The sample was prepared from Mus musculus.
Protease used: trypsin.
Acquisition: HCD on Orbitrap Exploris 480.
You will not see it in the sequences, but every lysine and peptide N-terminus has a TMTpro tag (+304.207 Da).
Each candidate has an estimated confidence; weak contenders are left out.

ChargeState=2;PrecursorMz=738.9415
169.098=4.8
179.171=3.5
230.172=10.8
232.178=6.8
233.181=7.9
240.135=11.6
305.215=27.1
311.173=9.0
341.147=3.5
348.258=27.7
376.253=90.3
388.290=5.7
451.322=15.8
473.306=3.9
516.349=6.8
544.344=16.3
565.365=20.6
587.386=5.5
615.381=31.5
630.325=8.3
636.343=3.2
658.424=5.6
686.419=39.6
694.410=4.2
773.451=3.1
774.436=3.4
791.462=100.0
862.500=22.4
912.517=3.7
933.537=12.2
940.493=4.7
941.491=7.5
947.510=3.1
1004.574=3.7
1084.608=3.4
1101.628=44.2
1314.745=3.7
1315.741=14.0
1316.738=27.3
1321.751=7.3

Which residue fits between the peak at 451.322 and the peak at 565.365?
The distance between the peaks is 114.043, which fits the residue mass of asparagine (N), 114.043.

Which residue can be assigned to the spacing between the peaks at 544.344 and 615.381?
It works out to 71.037, which fits alanine (A) (residue mass 71.037).

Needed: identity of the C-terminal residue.
The residue is lysine (K).

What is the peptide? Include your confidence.
APAAAPENK
Estimated confidence: very strong
Could also be: nothing close

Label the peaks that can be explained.
791.462 → y4+
376.253 → b1+
1101.628 → y8+
686.419 → b5+
615.381 → b4+
348.258 → a1+
305.215 → whole tag
862.500 → y5+
565.365 → y2+
544.344 → b3+
451.322 → y1+
933.537 → y6+
240.135 → internal PAA
311.173 → internal PAAA
516.349 → a3+
658.424 → a5+
587.386 → a4+
169.098 → internal PA
694.410 → y3+
473.306 → b2+
912.517 → b7+
1004.574 → y7+
341.147 → internal PEN
1084.608 → y8-NH3+
774.436 → y4-NH3+
773.451 → y4-H2O+

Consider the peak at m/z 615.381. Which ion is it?
The peak at m/z 615.381 is assigned to b4+, which represents the first 4 residues (APAA), charge 1+.

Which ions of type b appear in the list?
b1, b2, b3, b4, b5 and b7.

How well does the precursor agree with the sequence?
The theoretical m/z is 738.9369, which gives an error of +6.2 ppm.

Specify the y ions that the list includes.
y1, y2, y3, y4, y5, y6, y7 and y8.